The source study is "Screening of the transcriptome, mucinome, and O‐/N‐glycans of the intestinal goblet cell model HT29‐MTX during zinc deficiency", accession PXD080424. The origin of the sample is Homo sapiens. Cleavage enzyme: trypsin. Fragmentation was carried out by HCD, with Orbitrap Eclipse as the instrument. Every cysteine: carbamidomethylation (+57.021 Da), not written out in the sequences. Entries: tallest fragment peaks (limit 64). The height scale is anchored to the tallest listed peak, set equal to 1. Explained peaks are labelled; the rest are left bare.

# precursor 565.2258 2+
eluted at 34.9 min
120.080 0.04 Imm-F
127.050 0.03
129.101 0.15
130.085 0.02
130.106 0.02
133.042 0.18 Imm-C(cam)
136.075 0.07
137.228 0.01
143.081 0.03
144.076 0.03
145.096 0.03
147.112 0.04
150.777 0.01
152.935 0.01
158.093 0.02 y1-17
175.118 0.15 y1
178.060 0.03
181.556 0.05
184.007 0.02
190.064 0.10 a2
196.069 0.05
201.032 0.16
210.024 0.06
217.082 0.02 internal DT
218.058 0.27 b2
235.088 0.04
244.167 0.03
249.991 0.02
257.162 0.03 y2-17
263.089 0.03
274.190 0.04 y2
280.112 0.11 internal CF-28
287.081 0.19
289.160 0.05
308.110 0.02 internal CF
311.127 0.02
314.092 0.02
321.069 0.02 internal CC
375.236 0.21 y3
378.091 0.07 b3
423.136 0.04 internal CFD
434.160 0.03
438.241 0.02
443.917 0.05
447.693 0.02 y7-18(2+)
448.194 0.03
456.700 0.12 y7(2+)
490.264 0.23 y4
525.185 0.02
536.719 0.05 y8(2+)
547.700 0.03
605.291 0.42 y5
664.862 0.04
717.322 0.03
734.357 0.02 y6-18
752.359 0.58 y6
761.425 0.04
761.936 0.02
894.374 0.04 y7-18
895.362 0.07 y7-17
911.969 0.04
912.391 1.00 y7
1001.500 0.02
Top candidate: GCCFDDTVR, probability 99%
Molecular formula: C44H68N14O17S2 | Calculated monoisotopic mass: 1128.4328 Da | Error: +3.7 ppm | Explained intensity: 71% | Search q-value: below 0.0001 | Protein: Trefoil factor 1 (TFF1, P04155) | Residues: 55-63 | Measured neutral mass: 1128.437 Da | Residues whose order the peaks leave open: none